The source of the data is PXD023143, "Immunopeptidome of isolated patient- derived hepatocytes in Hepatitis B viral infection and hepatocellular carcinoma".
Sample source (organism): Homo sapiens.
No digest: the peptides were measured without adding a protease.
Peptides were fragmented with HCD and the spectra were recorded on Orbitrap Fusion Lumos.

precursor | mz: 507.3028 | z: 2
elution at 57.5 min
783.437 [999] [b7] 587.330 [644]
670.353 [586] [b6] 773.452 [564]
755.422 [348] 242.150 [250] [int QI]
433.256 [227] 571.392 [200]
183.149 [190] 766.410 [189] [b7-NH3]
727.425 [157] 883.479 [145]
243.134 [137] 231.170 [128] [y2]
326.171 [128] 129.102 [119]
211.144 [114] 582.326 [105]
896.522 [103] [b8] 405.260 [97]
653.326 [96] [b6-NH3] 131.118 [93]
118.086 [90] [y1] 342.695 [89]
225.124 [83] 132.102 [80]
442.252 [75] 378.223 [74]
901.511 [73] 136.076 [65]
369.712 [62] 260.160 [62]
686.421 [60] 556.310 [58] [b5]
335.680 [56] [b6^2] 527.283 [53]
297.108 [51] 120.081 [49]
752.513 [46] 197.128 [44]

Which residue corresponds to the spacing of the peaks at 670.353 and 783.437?
Spacing 113.084 -> leucine or isoleucine (L/I), residue mass 113.084.

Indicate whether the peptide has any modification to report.
No.

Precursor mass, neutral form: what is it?
1012.591 Da, obtained as 2 × (m/z − 1.00728).

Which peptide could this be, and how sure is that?
KQIGENLIV (prob. 99%)

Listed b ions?
b5, b6, b7 and b8.